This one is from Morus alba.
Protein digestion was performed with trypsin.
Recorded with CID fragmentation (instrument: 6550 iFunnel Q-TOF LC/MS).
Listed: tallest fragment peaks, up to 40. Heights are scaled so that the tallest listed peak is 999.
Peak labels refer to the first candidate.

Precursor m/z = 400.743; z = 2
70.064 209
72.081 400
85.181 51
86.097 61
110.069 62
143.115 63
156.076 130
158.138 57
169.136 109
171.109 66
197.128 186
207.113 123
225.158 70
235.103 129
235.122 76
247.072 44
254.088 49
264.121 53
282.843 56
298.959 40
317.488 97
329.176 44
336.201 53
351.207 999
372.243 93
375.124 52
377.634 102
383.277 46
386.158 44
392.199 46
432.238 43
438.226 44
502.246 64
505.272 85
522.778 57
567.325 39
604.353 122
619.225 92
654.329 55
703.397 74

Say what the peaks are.
156.076: y1
392.199: y3
604.353: y5
351.207: y6++
197.128: b2
70.064: immonium P
72.081: immonium V
86.097: immonium L/I
110.069: immonium H

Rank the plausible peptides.
VPVLVHH
P(correct): 85%

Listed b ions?
b2.

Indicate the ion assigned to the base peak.
At m/z 351.207: y6++, corresponding to the last 6 residues (PVLVHH), charge 2+.